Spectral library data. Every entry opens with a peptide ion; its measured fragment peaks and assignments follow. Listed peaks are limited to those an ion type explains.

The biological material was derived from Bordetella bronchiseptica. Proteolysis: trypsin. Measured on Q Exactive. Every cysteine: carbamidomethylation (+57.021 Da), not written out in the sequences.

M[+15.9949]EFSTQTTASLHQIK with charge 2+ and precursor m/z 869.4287
101.071 19 immonium Q
110.072 61 immonium H
120.081 75 immonium F
129.103 62 y1-H2O
130.088 18 y1-NH3
147.113 41 y1
189.086 16 internal ST
213.087 22 b2-CH4SO
249.092 51 a2
259.075 35 b2-H2O
266.125 18 internal HQ
277.086 98 b2
360.156 34 b3-CH4SO
370.245 20 y3-H2O
379.208 32 internal LHQ
424.154 100 b3
447.187 17 b4-CH4SO
507.302 17 y4-H2O
525.314 49 y4
725.425 22 y6
897.516 23 y8
998.556 54 y9
1314.702 30 y12
1461.762 23 y13
Probability: 99%